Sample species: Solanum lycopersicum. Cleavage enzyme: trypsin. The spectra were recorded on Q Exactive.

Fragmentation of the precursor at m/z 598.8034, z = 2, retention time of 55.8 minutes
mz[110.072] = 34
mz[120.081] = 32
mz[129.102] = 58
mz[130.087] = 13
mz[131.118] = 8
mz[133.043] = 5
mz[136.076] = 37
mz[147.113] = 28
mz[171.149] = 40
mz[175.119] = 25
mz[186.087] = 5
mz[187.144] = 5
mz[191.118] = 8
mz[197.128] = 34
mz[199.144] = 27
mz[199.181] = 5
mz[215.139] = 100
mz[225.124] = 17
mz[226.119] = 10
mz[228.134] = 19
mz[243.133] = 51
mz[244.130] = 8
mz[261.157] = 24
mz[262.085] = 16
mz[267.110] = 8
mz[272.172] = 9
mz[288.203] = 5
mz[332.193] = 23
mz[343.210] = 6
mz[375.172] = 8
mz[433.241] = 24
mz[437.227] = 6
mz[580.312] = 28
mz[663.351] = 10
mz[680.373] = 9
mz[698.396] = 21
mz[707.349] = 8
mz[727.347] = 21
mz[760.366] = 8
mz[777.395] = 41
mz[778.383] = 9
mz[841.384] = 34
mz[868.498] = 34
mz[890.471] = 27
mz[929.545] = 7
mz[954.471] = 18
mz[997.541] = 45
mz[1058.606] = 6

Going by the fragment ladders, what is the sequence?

Taking the precursor at m/z 598.8034 with its charge of 2+, we get a neutral mass of 1195.592 Da.

We read the y series from the C-terminus, starting from water plus a proton (19.018):
y1 147.113: +128.095 = K
y2 261.157: +114.044 = N
y3 332.193: +71.036 = A
y4 433.241: +101.048 = T
y5 580.312: +147.071 = F
y6 727.347: +147.035 = M(+15.99)
y7 841.384: +114.037 = N
y8 954.471: +113.087 = L/I
How far from the last y ion to MH+? 242.13 = possibly E + L/I, or K + N

So far the sequence reads {242.13}LNM[+15.9949]FTANK, with masses in place of the unread parts. I and L are not distinguished.

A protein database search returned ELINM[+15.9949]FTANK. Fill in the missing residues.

242.13 = EL (calculated 242.127)
Its calculated mass is 1195.591 Da, and the precursor gives 1195.592.

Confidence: 99%
Assigned peaks: 120.081 = F immonium, 129.102 = y1-H2O, 130.087 = y1-NH3, 147.113 = y1, 186.087 = internal AN, 215.139 = a2, 225.124 = b2-H2O, 228.134 = internal IN, 243.133 = b2, 244.130 = y2-NH3, 261.157 = y2, 262.085 = internal NM[+15.9949], 332.193 = y3, 375.172 = internal INM[+15.9949], 433.241 = y4, 580.312 = y5, 727.347 = y6, 841.384 = y7, 890.471 = y8-CH4SO, 954.471 = y8